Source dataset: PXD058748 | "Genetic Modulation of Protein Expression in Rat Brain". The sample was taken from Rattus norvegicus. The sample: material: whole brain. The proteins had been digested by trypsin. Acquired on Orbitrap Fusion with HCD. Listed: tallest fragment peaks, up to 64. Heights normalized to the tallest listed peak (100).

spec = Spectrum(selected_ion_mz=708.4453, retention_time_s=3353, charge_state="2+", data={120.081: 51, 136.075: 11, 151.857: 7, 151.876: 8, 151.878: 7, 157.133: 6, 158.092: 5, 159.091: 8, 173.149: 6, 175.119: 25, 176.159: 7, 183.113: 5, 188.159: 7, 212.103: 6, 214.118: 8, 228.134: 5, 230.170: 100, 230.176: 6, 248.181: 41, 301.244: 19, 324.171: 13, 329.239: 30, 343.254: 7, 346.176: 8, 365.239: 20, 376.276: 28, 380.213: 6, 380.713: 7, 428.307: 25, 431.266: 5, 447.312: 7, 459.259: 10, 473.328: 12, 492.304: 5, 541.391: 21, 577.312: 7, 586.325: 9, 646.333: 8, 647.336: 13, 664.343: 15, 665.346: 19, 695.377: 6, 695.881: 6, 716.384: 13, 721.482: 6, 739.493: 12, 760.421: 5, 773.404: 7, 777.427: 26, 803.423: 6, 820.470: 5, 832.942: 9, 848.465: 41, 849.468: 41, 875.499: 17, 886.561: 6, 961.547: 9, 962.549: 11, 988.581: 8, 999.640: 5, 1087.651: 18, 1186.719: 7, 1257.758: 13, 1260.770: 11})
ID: (+229.16)-VVLPTFILER
Probability: 0.99
Elemental formula: C65[13C]4H115N14[15N]O16; Theoretical neutral mass: 1414.8751 Da; Bonds covered: 7 of 9; From protein: Oxysterol-binding protein (Osbpl9, A0A8I6ANM6); Position in protein: 414-423
Identified fragments: 120.081 = Imm-F, 158.092 = y1-NH3, 175.119 = y1, 230.170 = cleaved tag, 301.244 = a1, 329.239 = b1, 346.176 = int PTF, 428.307 = b2, 459.259 = int LPTF, 541.391 = b3, 721.482 = b5-H2O, 739.493 = b5, 875.499 = y7, 886.561 = b6, 988.581 = y8, 999.640 = b7, 1087.651 = y9